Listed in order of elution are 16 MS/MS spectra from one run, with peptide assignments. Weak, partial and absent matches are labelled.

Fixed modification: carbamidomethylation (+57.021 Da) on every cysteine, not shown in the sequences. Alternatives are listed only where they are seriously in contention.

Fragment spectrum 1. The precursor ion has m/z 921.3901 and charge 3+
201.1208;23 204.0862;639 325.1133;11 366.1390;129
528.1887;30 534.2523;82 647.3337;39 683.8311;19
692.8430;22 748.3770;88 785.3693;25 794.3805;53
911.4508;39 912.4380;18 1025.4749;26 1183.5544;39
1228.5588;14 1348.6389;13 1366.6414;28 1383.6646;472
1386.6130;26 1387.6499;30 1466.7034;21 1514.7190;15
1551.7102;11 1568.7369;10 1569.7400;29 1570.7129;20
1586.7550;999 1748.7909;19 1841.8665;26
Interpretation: VTGTN(HexNAc2Hex6)YTLSNGEK, good, 90%
Modified residues: an N-glycan of composition HexNAc2Hex6 on N5; Molecular formula: C110H180N18O63; Calculated monoisotopic mass: 2761.1435 Da
Interpreted peaks:
201.1208;23(b2) 204.0862;639(ox HexNAc) 325.1133;11(none) 366.1390;129(ox HexHexNAc)
528.1887;30(ox Hex2HexNAc) 534.2523;82(y5) 647.3337;39(y6) 683.8311;19(none)
692.8430;22(none) 748.3770;88(y7) 785.3693;25(none) 794.3805;53(none)
911.4508;39(y8) 912.4380;18(none) 1025.4749;26(y9) 1183.5544;39(y11)
1228.5588;14(none) 1348.6389;13(none) 1366.6414;28(none) 1383.6646;472(Y0)
1386.6130;26(none) 1387.6499;30(none) 1466.7034;21(none) 1514.7190;15(none)
1551.7102;11(none) 1568.7369;10(none) 1569.7400;29(none) 1570.7129;20(none)
1586.7550;999(Y1) 1748.7909;19(none) 1841.8665;26(none)

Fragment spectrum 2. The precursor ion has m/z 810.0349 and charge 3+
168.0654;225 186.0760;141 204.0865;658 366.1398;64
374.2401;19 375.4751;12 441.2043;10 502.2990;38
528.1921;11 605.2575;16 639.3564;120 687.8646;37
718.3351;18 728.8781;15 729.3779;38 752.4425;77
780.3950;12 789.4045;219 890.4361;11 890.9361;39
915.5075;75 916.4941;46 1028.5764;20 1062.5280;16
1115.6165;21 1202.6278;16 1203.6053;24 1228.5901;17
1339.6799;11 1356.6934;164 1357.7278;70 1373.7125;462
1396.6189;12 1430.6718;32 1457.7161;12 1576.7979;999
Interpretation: GN(HexNAc2Hex4)SSLYLHQNIK, good, 90%
Modified residues: an N-glycan of composition HexNAc2Hex4 on N2; Molecular formula: C100H162N20O49; Calculated monoisotopic mass: 2427.0800 Da
Interpreted peaks:
168.0654;225(ox HexNAc-2H2O) 186.0760;141(ox HexNAc-H2O) 204.0865;658(ox HexNAc) 366.1398;64(ox HexHexNAc)
374.2401;19(y3) 375.4751;12(none) 441.2043;10(b5-18) 502.2990;38(y4)
528.1921;11(ox Hex2HexNAc) 605.2575;16(b6-17) 639.3564;120(y5) 687.8646;37(none)
718.3351;18(b7-17) 728.8781;15(none) 729.3779;38(none) 752.4425;77(y6)
780.3950;12(none) 789.4045;219(none) 890.4361;11(Y2^2) 890.9361;39(none)
915.5075;75(y7) 916.4941;46(none) 1028.5764;20(y8) 1062.5280;16(none)
1115.6165;21(y9) 1202.6278;16(none) 1203.6053;24(none) 1228.5901;17(none)
1339.6799;11(none) 1356.6934;164(none) 1357.7278;70(none) 1373.7125;462(Y0)
1396.6189;12(none) 1430.6718;32(none) 1457.7161;12(none) 1576.7979;999(Y1)

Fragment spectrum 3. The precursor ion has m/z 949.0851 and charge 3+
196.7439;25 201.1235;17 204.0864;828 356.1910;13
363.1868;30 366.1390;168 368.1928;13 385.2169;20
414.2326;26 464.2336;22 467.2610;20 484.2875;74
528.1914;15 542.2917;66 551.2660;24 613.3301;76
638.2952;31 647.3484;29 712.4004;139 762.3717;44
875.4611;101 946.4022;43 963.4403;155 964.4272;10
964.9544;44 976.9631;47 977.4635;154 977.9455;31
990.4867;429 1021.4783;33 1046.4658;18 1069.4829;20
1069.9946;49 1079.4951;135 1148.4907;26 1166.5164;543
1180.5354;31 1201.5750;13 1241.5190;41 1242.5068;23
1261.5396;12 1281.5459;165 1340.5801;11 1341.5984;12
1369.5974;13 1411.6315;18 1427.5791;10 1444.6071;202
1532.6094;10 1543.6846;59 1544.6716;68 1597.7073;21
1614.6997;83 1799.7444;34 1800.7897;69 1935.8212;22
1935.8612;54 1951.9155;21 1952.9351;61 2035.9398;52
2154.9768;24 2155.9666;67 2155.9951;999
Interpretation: DIKGQAVYDPNNSSTSEK and an N-glycan of composition HexNAc2Hex3 (+892.317 Da), position not fixed by the fragments, good, 90%
Interpreted peaks:
196.7439;25(none) 201.1235;17(a2) 204.0864;828(ox HexNAc) 356.1910;13(int(GQAV))
363.1868;30(y3) 366.1390;168(ox HexHexNAc) 368.1928;13(none) 385.2169;20(int(KGQA))
414.2326;26(b4) 464.2336;22(y4) 467.2610;20(none) 484.2875;74(none)
528.1914;15(ox Hex2HexNAc) 542.2917;66(b5) 551.2660;24(y5) 613.3301;76(b6)
638.2952;31(y6) 647.3484;29(none) 712.4004;139(b7) 762.3717;44(none)
875.4611;101(b8) 946.4022;43(y9-17) 963.4403;155(y9) 964.4272;10(none)
964.9544;44(none) 976.9631;47(Y0^2) 977.4635;154(none) 977.9455;31(none)
990.4867;429(b9) 1021.4783;33(none) 1046.4658;18(none) 1069.4829;20(none)
1069.9946;49(none) 1079.4951;135(none) 1148.4907;26(none) 1166.5164;543(none)
1180.5354;31(none) 1201.5750;13(b11) 1241.5190;41(y11) 1242.5068;23(none)
1261.5396;12(none) 1281.5459;165(none) 1340.5801;11(y12) 1341.5984;12(none)
1369.5974;13(none) 1411.6315;18(y13) 1427.5791;10(none) 1444.6071;202(none)
1532.6094;10(none) 1543.6846;59(none) 1544.6716;68(none) 1597.7073;21(none)
1614.6997;83(none) 1799.7444;34(none) 1800.7897;69(none) 1935.8212;22(none)
1935.8612;54(none) 1951.9155;21(none) 1952.9351;61(Y0) 2035.9398;52(none)
2154.9768;24(none) 2155.9666;67(none) 2155.9951;999(Y1)

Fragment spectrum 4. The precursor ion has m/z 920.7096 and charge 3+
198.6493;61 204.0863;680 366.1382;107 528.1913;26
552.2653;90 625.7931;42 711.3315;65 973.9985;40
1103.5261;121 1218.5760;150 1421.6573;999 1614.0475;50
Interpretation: not identified

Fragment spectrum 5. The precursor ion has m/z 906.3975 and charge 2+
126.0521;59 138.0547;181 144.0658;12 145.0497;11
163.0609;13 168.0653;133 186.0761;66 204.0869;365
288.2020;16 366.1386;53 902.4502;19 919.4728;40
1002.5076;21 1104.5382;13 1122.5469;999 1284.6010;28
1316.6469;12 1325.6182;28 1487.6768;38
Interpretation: unknown

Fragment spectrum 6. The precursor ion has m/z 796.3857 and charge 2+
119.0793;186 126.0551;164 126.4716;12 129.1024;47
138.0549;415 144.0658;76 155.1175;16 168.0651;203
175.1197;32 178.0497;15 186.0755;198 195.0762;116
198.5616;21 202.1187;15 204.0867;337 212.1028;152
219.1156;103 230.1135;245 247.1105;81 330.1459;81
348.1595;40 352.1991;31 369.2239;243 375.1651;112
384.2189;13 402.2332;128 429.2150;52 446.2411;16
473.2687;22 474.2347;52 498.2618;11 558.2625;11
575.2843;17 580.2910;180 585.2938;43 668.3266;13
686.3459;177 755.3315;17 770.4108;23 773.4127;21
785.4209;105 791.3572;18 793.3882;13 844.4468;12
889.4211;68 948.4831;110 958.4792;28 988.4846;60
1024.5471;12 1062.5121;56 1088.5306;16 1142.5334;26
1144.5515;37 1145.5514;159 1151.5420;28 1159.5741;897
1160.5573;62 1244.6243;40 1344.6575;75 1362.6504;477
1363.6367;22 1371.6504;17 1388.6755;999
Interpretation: TQPNYVTSEPPR plus O-linked sugar of composition HexNAc1 (+203.079 Da), site not determined, good, 90%
Interpreted peaks:
119.0793;186(none) 126.0551;164(none) 126.4716;12(none) 129.1024;47(none)
138.0549;415(ox HexNAc fragment) 144.0658;76(ox HexNAc fragment) 155.1175;16(none) 168.0651;203(ox HexNAc-2H2O)
175.1197;32(y1) 178.0497;15(none) 186.0755;198(ox HexNAc-H2O) 195.0762;116(none)
198.5616;21(none) 202.1187;15(a2) 204.0867;337(ox HexNAc) 212.1028;152(b2-18)
219.1156;103(none) 230.1135;245(b2) 247.1105;81(none) 330.1459;81(none)
348.1595;40(none) 352.1991;31(y3-17) 369.2239;243(y3) 375.1651;112(int(PNY))
384.2189;13(none) 402.2332;128(none) 429.2150;52(none) 446.2411;16(none)
473.2687;22(none) 474.2347;52(int(PNYV)) 498.2618;11(y4) 558.2625;11(none)
575.2843;17(int(PNYVT)) 580.2910;180(y10^2) 585.2938;43(y5) 668.3266;13(y6-18)
686.3459;177(y6) 755.3315;17(none) 770.4108;23(none) 773.4127;21(none)
785.4209;105(y7) 791.3572;18(none) 793.3882;13(none) 844.4468;12(none)
889.4211;68(none) 948.4831;110(y8) 958.4792;28(none) 988.4846;60(none)
1024.5471;12(none) 1062.5121;56(y9) 1088.5306;16(none) 1142.5334;26(y10-17)
1144.5515;37(none) 1145.5514;159(none) 1151.5420;28(none) 1159.5741;897(y10)
1160.5573;62(none) 1244.6243;40(none) 1344.6575;75(none) 1362.6504;477(none)
1363.6367;22(none) 1371.6504;17(none) 1388.6755;999(Y0)

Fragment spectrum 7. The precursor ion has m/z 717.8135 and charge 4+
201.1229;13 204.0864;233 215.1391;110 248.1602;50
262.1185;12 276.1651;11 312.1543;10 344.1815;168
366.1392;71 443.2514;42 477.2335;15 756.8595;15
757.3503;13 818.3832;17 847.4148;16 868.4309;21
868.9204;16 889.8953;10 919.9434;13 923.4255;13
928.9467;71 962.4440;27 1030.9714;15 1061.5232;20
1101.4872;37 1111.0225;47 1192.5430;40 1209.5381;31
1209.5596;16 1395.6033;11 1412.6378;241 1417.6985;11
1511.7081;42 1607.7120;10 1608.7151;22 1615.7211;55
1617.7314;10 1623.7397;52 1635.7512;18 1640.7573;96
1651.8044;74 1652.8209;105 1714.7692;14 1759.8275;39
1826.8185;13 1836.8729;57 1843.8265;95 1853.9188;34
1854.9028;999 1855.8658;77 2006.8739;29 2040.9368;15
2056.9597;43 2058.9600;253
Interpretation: TIEVPVDHFHN(HexNAc2Hex5)DTK, good, 90%
Modified residues: an N-glycan of composition HexNAc2Hex5 on N11; Molecular formula: C119H186N22O59; Calculated monoisotopic mass: 2867.2231 Da
Interpreted peaks:
201.1229;13(none) 204.0864;233(ox HexNAc) 215.1391;110(b2) 248.1602;50(y2)
262.1185;12(none) 276.1651;11(none) 312.1543;10(int(PVD)) 344.1815;168(b3)
366.1392;71(ox HexHexNAc) 443.2514;42(b4) 477.2335;15(y4) 756.8595;15(none)
757.3503;13(none) 818.3832;17(none) 847.4148;16(none) 868.4309;21(none)
868.9204;16(none) 889.8953;10(none) 919.9434;13(none) 923.4255;13(none)
928.9467;71(none) 962.4440;27(none) 1030.9714;15(none) 1061.5232;20(none)
1101.4872;37(none) 1111.0225;47(none) 1192.5430;40(y10-17) 1209.5381;31(none)
1209.5596;16(y10) 1395.6033;11(none) 1412.6378;241(none) 1417.6985;11(none)
1511.7081;42(none) 1607.7120;10(none) 1608.7151;22(none) 1615.7211;55(none)
1617.7314;10(none) 1623.7397;52(none) 1635.7512;18(none) 1640.7573;96(none)
1651.8044;74(Y0) 1652.8209;105(Y0 isotope) 1714.7692;14(none) 1759.8275;39(none)
1826.8185;13(none) 1836.8729;57(none) 1843.8265;95(none) 1853.9188;34(none)
1854.9028;999(Y1) 1855.8658;77(none) 2006.8739;29(none) 2040.9368;15(none)
2056.9597;43(none) 2058.9600;253(none)

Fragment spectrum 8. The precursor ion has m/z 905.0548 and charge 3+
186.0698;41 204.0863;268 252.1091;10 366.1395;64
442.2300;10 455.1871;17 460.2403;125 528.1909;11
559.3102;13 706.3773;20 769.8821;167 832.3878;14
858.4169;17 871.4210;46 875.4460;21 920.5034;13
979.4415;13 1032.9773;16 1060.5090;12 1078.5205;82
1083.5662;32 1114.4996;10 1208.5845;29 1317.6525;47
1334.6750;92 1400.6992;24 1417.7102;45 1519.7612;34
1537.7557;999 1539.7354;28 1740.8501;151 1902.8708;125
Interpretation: HN(HexNAc2Hex6)YTIFVPTDK, good, 90%
Modified residues: an N-glycan of composition HexNAc2Hex6 on N2; Molecular formula: C114H177N17O58; Calculated monoisotopic mass: 2712.1423 Da
Interpreted peaks:
186.0698;41(none) 204.0863;268(ox HexNAc) 252.1091;10(b2) 366.1395;64(ox HexHexNAc)
442.2300;10(y4-18) 455.1871;17(none) 460.2403;125(y4) 528.1909;11(ox Hex2HexNAc)
559.3102;13(y5) 706.3773;20(y6) 769.8821;167(none) 832.3878;14(none)
858.4169;17(b7-17) 871.4210;46(none) 875.4460;21(b7) 920.5034;13(y8)
979.4415;13(none) 1032.9773;16(Y4^2) 1060.5090;12(none) 1078.5205;82(none)
1083.5662;32(y9) 1114.4996;10(none) 1208.5845;29(none) 1317.6525;47(none)
1334.6750;92(Y0) 1400.6992;24(none) 1417.7102;45(none) 1519.7612;34(none)
1537.7557;999(Y1) 1539.7354;28(none) 1740.8501;151(Y2) 1902.8708;125(Y3)

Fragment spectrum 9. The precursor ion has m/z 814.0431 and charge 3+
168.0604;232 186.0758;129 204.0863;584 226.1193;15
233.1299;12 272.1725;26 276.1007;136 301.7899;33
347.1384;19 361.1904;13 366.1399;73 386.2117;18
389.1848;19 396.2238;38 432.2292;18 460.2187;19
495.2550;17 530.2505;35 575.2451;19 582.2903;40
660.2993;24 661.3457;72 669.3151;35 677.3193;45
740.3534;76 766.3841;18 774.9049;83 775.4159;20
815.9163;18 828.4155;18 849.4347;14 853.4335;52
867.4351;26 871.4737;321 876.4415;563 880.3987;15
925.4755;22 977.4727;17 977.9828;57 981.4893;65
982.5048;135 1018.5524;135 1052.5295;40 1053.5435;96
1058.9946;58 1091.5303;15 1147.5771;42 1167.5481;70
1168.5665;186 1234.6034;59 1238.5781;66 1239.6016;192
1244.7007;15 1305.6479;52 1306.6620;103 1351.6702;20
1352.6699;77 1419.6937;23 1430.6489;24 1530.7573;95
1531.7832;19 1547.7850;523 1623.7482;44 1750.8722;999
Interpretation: KN(HexNAc2Hex3)ASEFPIFQNPR, good, 90%
Modified residues: an N-glycan of composition HexNAc2Hex3 on N2; Molecular formula: C104H162N22O45; Calculated monoisotopic mass: 2439.1064 Da
Interpreted peaks:
168.0604;232(none) 186.0758;129(ox HexNAc-H2O) 204.0863;584(ox HexNAc) 226.1193;15(b2-17)
233.1299;12(none) 272.1725;26(y2) 276.1007;136(none) 301.7899;33(none)
347.1384;19(none) 361.1904;13(none) 366.1399;73(ox HexHexNAc) 386.2117;18(y3)
389.1848;19(none) 396.2238;38(none) 432.2292;18(none) 460.2187;19(none)
495.2550;17(none) 530.2505;35(b5) 575.2451;19(none) 582.2903;40(none)
660.2993;24(b6-17) 661.3457;72(y5) 669.3151;35(none) 677.3193;45(b6)
740.3534;76(none) 766.3841;18(none) 774.9049;83(none) 775.4159;20(none)
815.9163;18(none) 828.4155;18(none) 849.4347;14(none) 853.4335;52(none)
867.4351;26(none) 871.4737;321(y7) 876.4415;563(none) 880.3987;15(none)
925.4755;22(none) 977.4727;17(Y2^2) 977.9828;57(none) 981.4893;65(none)
982.5048;135(none) 1018.5524;135(y8) 1052.5295;40(none) 1053.5435;96(none)
1058.9946;58(none) 1091.5303;15(none) 1147.5771;42(y9) 1167.5481;70(none)
1168.5665;186(none) 1234.6034;59(y10) 1238.5781;66(none) 1239.6016;192(none)
1244.7007;15(none) 1305.6479;52(y11) 1306.6620;103(none) 1351.6702;20(none)
1352.6699;77(none) 1419.6937;23(y12) 1430.6489;24(none) 1530.7573;95(none)
1531.7832;19(none) 1547.7850;523(Y0) 1623.7482;44(none) 1750.8722;999(Y1)

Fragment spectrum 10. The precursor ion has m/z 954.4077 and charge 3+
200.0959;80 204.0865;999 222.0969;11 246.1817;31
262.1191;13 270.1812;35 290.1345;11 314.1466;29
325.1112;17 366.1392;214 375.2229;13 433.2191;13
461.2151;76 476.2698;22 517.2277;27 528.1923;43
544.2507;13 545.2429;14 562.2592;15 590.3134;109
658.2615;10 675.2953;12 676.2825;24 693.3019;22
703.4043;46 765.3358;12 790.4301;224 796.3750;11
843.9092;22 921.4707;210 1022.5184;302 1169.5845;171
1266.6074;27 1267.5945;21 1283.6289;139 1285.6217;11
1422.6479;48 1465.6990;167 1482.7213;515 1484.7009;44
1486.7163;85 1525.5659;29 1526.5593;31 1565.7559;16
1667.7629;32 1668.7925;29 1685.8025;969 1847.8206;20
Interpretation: AQN(HexNAc2Hex6)FTMSINTEVK, good, 90%
Modified residues: an N-glycan of composition HexNAc2Hex6 on N3; Molecular formula: C115H189N19O62S; Calculated monoisotopic mass: 2860.1941 Da
Interpreted peaks:
200.0959;80(none) 204.0865;999(ox HexNAc) 222.0969;11(none) 246.1817;31(y2)
262.1191;13(int(NF)) 270.1812;35(none) 290.1345;11(none) 314.1466;29(b3)
325.1112;17(none) 366.1392;214(ox HexHexNAc) 375.2229;13(y3) 433.2191;13(a4)
461.2151;76(b4) 476.2698;22(y4) 517.2277;27(none) 528.1923;43(ox Hex2HexNAc)
544.2507;13(b5-18) 545.2429;14(none) 562.2592;15(b5) 590.3134;109(y5)
658.2615;10(none) 675.2953;12(b6-18) 676.2825;24(b6-17) 693.3019;22(b6)
703.4043;46(y6) 765.3358;12(none) 790.4301;224(y7) 796.3750;11(none)
843.9092;22(none) 921.4707;210(y8) 1022.5184;302(y9) 1169.5845;171(y10)
1266.6074;27(y11-17) 1267.5945;21(none) 1283.6289;139(y11) 1285.6217;11(none)
1422.6479;48(none) 1465.6990;167(none) 1482.7213;515(Y0) 1484.7009;44(none)
1486.7163;85(none) 1525.5659;29(none) 1526.5593;31(none) 1565.7559;16(none)
1667.7629;32(none) 1668.7925;29(none) 1685.8025;969(Y1) 1847.8206;20(none)

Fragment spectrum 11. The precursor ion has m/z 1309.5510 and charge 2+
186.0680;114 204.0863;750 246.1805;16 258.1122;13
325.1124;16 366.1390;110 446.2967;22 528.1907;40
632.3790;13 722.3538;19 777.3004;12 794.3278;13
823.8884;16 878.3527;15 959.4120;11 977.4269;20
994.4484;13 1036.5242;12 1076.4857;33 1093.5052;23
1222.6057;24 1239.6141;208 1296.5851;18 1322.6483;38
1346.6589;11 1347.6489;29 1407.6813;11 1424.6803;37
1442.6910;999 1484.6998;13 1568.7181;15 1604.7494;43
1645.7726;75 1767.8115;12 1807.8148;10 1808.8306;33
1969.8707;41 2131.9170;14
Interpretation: WGYSN(HexNAc2Hex6)WTVVK, good, 90%
Modified residues: an N-glycan of composition HexNAc2Hex6 on N5; Molecular formula: C112H168N16O55; Calculated monoisotopic mass: 2617.0841 Da
Interpreted peaks:
186.0680;114(none) 204.0863;750(ox HexNAc) 246.1805;16(y2) 258.1122;13(none)
325.1124;16(none) 366.1390;110(ox HexHexNAc) 446.2967;22(y4) 528.1907;40(ox Hex2HexNAc)
632.3790;13(y5) 722.3538;19(none) 777.3004;12(b6-17) 794.3278;13(b6)
823.8884;16(none) 878.3527;15(b7-17) 959.4120;11(none) 977.4269;20(b8-17)
994.4484;13(b8) 1036.5242;12(y9-17) 1076.4857;33(b9-17) 1093.5052;23(b9)
1222.6057;24(none) 1239.6141;208(Y0) 1296.5851;18(none) 1322.6483;38(none)
1346.6589;11(none) 1347.6489;29(none) 1407.6813;11(none) 1424.6803;37(none)
1442.6910;999(Y1) 1484.6998;13(none) 1568.7181;15(none) 1604.7494;43(none)
1645.7726;75(Y2) 1767.8115;12(none) 1807.8148;10(Y3) 1808.8306;33(none)
1969.8707;41(Y4) 2131.9170;14(Y5)

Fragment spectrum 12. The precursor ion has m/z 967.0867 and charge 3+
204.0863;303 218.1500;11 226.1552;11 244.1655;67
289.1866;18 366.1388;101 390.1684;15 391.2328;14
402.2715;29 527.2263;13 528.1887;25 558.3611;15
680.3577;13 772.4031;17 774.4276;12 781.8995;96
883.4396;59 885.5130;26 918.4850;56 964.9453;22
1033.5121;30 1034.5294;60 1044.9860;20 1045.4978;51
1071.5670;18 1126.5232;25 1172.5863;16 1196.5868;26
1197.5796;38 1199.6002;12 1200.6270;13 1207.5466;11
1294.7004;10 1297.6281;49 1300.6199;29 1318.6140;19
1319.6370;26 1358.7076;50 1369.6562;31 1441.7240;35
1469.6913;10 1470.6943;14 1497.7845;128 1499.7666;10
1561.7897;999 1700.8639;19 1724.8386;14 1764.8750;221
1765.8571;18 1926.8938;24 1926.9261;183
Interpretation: M(ox)EIHLN(HexNAc2Hex7)ITFPK, good, 90%
Modified residues: oxidation on M1 and an N-glycan of composition HexNAc2Hex7 on N6; Molecular formula: C120H195N17O62S; Calculated monoisotopic mass: 2898.2349 Da
Interpreted peaks:
204.0863;303(ox HexNAc) 218.1500;11(none) 226.1552;11(y2-18) 244.1655;67(y2)
289.1866;18(none) 366.1388;101(ox HexHexNAc) 390.1684;15(b3) 391.2328;14(y3)
402.2715;29(none) 527.2263;13(b4) 528.1887;25(ox Hex2HexNAc) 558.3611;15(none)
680.3577;13(none) 772.4031;17(none) 774.4276;12(none) 781.8995;96(none)
883.4396;59(none) 885.5130;26(none) 918.4850;56(none) 964.9453;22(none)
1033.5121;30(none) 1034.5294;60(none) 1044.9860;20(Y4^2) 1045.4978;51(none)
1071.5670;18(none) 1126.5232;25(none) 1172.5863;16(none) 1196.5868;26(none)
1197.5796;38(none) 1199.6002;12(none) 1200.6270;13(none) 1207.5466;11(none)
1294.7004;10(none) 1297.6281;49(none) 1300.6199;29(none) 1318.6140;19(none)
1319.6370;26(none) 1358.7076;50(Y0) 1369.6562;31(none) 1441.7240;35(none)
1469.6913;10(none) 1470.6943;14(none) 1497.7845;128(none) 1499.7666;10(none)
1561.7897;999(Y1) 1700.8639;19(none) 1724.8386;14(none) 1764.8750;221(Y2)
1765.8571;18(none) 1926.8938;24(none) 1926.9261;183(Y3)

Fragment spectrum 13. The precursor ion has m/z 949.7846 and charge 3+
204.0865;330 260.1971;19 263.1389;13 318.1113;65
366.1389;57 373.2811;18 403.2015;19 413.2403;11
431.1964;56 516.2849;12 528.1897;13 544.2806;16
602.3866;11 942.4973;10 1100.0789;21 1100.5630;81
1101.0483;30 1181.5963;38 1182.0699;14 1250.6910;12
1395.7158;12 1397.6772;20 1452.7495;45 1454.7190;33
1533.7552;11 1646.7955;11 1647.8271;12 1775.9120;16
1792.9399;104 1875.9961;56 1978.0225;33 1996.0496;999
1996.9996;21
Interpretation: no reliable match

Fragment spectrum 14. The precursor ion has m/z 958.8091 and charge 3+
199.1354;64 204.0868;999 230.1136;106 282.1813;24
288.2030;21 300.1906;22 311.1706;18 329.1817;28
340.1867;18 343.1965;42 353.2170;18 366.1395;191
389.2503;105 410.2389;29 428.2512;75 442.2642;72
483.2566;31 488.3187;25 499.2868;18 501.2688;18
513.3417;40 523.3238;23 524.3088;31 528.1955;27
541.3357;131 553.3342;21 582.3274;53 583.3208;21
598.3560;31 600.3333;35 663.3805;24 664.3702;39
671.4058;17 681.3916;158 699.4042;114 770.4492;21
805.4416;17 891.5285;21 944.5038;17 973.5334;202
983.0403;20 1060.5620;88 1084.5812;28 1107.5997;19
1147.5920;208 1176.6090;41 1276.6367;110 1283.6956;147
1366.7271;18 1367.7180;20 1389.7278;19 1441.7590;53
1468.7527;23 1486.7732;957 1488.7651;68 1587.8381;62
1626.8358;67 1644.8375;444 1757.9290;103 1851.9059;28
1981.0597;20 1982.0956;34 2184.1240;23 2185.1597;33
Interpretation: VVTQLGTPLESSPAN(HexNAc2Hex3)VTLR, good, 90%
Modified residues: an N-glycan of composition HexNAc2Hex3 on N15; Molecular formula: C120H204N26O54; Calculated monoisotopic mass: 2873.4016 Da
Interpreted peaks:
199.1354;64(none) 204.0868;999(ox HexNAc) 230.1136;106(int(TQ)) 282.1813;24(b3-18)
288.2030;21(y2) 300.1906;22(b3) 311.1706;18(int(VTQ-18)) 329.1817;28(int(VTQ))
340.1867;18(int(PLE)) 343.1965;42(int(TQL)) 353.2170;18(none) 366.1395;191(ox HexHexNAc)
389.2503;105(y3) 410.2389;29(b4-18) 428.2512;75(b4) 442.2642;72(int(VTQL))
483.2566;31(int(PANVT)) 488.3187;25(y4) 499.2868;18(none) 501.2688;18(none)
513.3417;40(a5) 523.3238;23(b5-18) 524.3088;31(b5-17) 528.1955;27(ox Hex2HexNAc)
541.3357;131(b5) 553.3342;21(none) 582.3274;53(none) 583.3208;21(none)
598.3560;31(b6) 600.3333;35(none) 663.3805;24(none) 664.3702;39(none)
671.4058;17(a7) 681.3916;158(b7-18) 699.4042;114(b7) 770.4492;21(y7)
805.4416;17(none) 891.5285;21(b9-18) 944.5038;17(y9) 973.5334;202(none)
983.0403;20(none) 1060.5620;88(none) 1084.5812;28(none) 1107.5997;19(b11-18)
1147.5920;208(none) 1176.6090;41(none) 1276.6367;110(none) 1283.6956;147(y12)
1366.7271;18(y13-18) 1367.7180;20(y13-17) 1389.7278;19(none) 1441.7590;53(y14)
1468.7527;23(none) 1486.7732;957(none) 1488.7651;68(none) 1587.8381;62(none)
1626.8358;67(none) 1644.8375;444(none) 1757.9290;103(none) 1851.9059;28(none)
1981.0597;20(none) 1982.0956;34(Y0) 2184.1240;23(none) 2185.1597;33(Y1)

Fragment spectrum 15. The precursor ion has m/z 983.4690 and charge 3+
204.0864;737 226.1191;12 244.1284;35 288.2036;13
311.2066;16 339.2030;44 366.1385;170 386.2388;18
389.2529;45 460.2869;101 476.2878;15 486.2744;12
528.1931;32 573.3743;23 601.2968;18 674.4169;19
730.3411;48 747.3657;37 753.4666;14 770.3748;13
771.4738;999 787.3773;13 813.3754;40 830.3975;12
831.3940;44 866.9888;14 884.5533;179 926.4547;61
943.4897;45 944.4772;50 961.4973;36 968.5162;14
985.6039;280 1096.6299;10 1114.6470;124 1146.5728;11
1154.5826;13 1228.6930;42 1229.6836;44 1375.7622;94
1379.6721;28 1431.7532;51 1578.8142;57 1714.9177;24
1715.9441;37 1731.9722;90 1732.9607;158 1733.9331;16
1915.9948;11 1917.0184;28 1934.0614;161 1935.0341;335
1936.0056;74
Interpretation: GVSIFN(HexNAc2Hex5)ETLPTIATLR, good, 90%
Modified residues: an N-glycan of composition HexNAc2Hex5 on N6; Molecular formula: C124H206N22O59; Calculated monoisotopic mass: 2947.3796 Da
Interpreted peaks:
204.0864;737(ox HexNAc) 226.1191;12(b3-18) 244.1284;35(b3) 288.2036;13(y2)
311.2066;16(none) 339.2030;44(b4-18) 366.1385;170(ox HexHexNAc) 386.2388;18(y7^2)
389.2529;45(y3) 460.2869;101(y4) 476.2878;15(none) 486.2744;12(b5-18)
528.1931;32(ox Hex2HexNAc) 573.3743;23(y5) 601.2968;18(b6-17) 674.4169;19(y6)
730.3411;48(b7-17) 747.3657;37(b7) 753.4666;14(y7-18) 770.3748;13(none)
771.4738;999(y7) 787.3773;13(none) 813.3754;40(none) 830.3975;12(b8-18)
831.3940;44(b8-17) 866.9888;14(none) 884.5533;179(y8) 926.4547;61(none)
943.4897;45(b9-18) 944.4772;50(b9-17) 961.4973;36(b9) 968.5162;14(none)
985.6039;280(y9) 1096.6299;10(y10-18) 1114.6470;124(y10) 1146.5728;11(none)
1154.5826;13(none) 1228.6930;42(y11) 1229.6836;44(none) 1375.7622;94(y12)
1379.6721;28(none) 1431.7532;51(none) 1578.8142;57(none) 1714.9177;24(none)
1715.9441;37(none) 1731.9722;90(Y0) 1732.9607;158(Y0 isotope) 1733.9331;16(none)
1915.9948;11(none) 1917.0184;28(none) 1934.0614;161(none) 1935.0341;335(Y1)
1936.0056;74(none)

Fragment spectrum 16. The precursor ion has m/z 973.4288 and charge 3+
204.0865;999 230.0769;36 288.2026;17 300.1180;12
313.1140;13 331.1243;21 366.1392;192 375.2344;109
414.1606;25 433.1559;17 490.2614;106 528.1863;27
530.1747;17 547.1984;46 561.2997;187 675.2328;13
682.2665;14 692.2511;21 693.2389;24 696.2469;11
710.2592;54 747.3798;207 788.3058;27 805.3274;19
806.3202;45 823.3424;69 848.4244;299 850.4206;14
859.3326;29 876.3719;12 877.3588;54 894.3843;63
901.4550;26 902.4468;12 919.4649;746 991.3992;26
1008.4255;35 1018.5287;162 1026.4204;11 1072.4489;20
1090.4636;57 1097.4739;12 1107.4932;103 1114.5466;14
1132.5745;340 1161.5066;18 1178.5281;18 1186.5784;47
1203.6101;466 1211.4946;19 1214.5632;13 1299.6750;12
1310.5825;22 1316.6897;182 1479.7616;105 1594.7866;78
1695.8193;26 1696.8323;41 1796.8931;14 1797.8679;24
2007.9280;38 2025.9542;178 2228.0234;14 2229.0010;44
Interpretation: no reliable match

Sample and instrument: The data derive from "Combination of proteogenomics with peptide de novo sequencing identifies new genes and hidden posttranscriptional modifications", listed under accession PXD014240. Taxon: Sordaria macrospora. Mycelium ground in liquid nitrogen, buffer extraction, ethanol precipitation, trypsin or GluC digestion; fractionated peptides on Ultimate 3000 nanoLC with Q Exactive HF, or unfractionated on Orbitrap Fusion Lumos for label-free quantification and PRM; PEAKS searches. Recorded for this sample: strain: R19027 (wild type); genotype: wild type; genome: PRJNA391581; material: mycelium; time: 7 days; medium: BMM liquid medium; method: trypsin digestion, pH 8. Digest: trypsin.